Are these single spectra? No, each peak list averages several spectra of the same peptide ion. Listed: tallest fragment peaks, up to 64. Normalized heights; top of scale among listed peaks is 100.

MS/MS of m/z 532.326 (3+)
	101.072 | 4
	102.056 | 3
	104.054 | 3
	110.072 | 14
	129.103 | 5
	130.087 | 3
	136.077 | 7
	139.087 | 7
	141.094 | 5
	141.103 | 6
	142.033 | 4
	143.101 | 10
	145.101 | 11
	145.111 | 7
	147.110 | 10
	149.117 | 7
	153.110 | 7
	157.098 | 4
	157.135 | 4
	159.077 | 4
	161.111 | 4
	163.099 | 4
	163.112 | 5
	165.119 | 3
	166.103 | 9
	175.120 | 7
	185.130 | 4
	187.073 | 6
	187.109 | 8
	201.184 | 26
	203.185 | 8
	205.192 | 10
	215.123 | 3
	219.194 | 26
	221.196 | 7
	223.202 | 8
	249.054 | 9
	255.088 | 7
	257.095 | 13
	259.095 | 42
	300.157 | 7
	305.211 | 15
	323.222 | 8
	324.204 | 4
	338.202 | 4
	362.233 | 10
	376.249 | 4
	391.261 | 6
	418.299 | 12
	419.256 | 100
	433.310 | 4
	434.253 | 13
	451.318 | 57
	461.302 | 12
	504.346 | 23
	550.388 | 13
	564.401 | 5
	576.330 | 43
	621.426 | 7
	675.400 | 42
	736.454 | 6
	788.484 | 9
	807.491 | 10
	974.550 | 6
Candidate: (+304.21)-GVN(+0.98)VLADAVK(+304.21) - confident
Explained intensity: 32%; Protein: Chaperonin GroEL (groEL, P0A6F5); Residues: 19-28; Species: Escherichia coli
Identified fragments: 451.318 -> y1; 576.330 -> b3; 675.400 -> b4; 305.211 -> cleaved tag; 550.388 -> y2; 461.302 -> b2; 362.233 -> b1; 807.491 -> y5; 788.484 -> b5; 621.426 -> y3; 300.157 -> int(LAD); 974.550 -> b7; 736.454 -> y4; 433.310 -> a2

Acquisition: The sample was obtained from Escherichia coli. Ions fragmented via HCD.